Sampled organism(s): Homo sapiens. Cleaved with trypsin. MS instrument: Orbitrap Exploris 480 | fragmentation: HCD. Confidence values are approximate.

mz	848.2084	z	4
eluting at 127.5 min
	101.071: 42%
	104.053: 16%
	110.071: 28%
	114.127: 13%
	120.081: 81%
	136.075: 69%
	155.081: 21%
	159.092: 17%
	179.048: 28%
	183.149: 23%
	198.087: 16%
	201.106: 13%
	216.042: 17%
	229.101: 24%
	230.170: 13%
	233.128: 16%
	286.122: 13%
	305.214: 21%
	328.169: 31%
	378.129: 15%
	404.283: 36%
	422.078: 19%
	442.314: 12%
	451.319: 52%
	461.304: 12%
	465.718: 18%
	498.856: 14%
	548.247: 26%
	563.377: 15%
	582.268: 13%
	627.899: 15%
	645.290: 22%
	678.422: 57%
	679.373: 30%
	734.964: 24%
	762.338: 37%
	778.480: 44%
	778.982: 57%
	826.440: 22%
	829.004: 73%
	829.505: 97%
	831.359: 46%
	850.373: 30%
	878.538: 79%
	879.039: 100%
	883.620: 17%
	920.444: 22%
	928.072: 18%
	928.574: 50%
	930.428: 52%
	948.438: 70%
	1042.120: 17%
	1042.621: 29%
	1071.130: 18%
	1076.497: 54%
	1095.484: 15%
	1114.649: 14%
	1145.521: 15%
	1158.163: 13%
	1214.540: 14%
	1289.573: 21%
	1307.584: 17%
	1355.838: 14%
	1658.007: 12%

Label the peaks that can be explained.
ion	m/z
y_1	451.32
y_2	883.62
y_2^2+	442.31
y_3^2+	498.86
y_4^2+	563.38
y_5^2+	627.90
y_6	1355.84
y_6^2+	678.42
y_7^2+	734.96
y_8^2+	778.48
y_9^2+	829.00
y_10^2+	878.54
y_11^2+	928.07
y_13^2+	1042.12
b_1	404.28
b_3	762.34
b_5	948.44
b_6	1076.50
b_9	1307.58
b_4-H2O	831.36
b_5-H2O	930.43
b_7-H2O	1145.52
b_9-H2O	1289.57
a_5	920.44
internal-GP	155.08
internal-PM-CO	201.11
internal-PM	229.10
internal-GPM	286.12
internal-PMV	328.17
imm Q	101.07
imm M	104.05
imm Y	136.08
imm Y(ph)	216.04
whole tag	305.21
y_8^2+ isotope	778.98
y_9^2+ isotope	829.51
y_10^2+ isotope	879.04
y_13^2+ isotope	1042.62

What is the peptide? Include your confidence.
(+304.21)-VY(+79.97)DSVQSSGPMVVTSLTEELK(+304.21)K(+304.21) (99%)